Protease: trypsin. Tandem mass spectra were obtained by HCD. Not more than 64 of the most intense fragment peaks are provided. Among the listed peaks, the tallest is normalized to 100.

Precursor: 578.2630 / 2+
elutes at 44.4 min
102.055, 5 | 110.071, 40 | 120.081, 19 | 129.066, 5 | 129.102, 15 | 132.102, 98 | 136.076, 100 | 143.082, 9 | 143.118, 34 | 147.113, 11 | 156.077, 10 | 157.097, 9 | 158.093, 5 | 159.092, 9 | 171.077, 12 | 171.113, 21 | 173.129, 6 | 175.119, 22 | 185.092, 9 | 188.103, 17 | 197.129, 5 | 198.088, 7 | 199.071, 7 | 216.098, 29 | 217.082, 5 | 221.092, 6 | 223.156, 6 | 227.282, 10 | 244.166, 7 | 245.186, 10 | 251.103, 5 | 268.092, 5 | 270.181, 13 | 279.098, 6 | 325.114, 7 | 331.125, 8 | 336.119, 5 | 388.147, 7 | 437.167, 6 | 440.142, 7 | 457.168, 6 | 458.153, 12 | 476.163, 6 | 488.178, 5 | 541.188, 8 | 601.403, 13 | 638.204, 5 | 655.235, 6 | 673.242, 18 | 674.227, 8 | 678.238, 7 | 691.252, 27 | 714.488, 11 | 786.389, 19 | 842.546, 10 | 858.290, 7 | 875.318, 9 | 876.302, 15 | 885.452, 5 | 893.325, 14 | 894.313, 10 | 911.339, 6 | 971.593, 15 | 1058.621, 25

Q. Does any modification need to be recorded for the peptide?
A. Negative.

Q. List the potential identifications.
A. {"NTDGSTDYGIL": 0.99}

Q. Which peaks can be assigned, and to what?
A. 132.10 (y1+); 245.19 (y2+); 216.10 (b2+); 331.13 (b3+); 388.15 (b4+); 691.25 (b7+); 911.34 (b9+); 198.09 (b2-H2O+); 199.07 (b2-NH3+); 457.17 (b5-H2O+); 458.15 (b5-NH3+); 673.24 (b7-H2O+); 674.23 (b7-NH3+); 893.33 (b9-H2O+); 894.31 (b9-NH3+); 188.10 (a2+); 143.12 (int. GI-CO); 171.11 (int. GI); 217.08 (int. TD); 221.09 (int. YG); 251.10 (int. DY-CO); 279.10 (int. DY); 336.12 (int. DYG); 437.17 (int. TDYG); 136.08 (immonium Y)